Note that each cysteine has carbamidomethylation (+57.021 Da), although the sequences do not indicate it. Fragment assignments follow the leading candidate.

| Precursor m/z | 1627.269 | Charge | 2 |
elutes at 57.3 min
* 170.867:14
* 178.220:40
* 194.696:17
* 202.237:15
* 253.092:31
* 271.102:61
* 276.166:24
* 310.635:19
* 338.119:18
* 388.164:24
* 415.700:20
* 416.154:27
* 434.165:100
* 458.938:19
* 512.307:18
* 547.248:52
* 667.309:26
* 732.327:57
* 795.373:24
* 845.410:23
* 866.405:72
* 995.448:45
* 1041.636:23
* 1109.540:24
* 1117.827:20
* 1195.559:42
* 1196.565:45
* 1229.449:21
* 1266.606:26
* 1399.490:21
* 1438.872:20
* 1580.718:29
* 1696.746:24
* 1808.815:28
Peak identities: y_2 +TR at 276.166; y_5 +NNY at 667.309; y_6 +Q at 795.373; y_7 +A at 866.405; y_8 +E at 995.448; y_10 +SL at 1195.559; y_11 +A at 1266.606; y_14 +AEN at 1580.718; y_16 +LD at 1808.815; b_2 +[Acetyl]-NN at 271.102; b_3 +Y at 434.165; b_4 +L at 547.248; b_6 +QG at 732.327; b_7 +L at 845.410; y_22-NH3++ at 1196.565; b_2-H2O at 253.092; b_3-H2O at 416.154
Likeliest peptide: [Acetyl]-NNYLQGLASLTDLLDAENASLEAQNNYTR
ID confidence: probable
Mods: acetylation on the N-terminus
Elemental formula: C138H217N39O52
Bond coverage: 14 of 28
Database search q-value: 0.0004
Protein match: Outer membrane efflux protein (Fjoh_1266, A5FKH5)
Position in protein: 392-420
Species: Flavobacterium johnsoniae
Measured neutral mass: 3252.523 Da

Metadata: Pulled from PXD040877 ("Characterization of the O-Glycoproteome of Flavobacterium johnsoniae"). The sample is from Flavobacterium johnsoniae UW101. Sample conditions: strain: UW101; material: soluble fraction; extract: SDS-PAGE gel bands, trypsin digest. Protease: trypsin. Spectrometer: Orbitrap Fusion Lumos.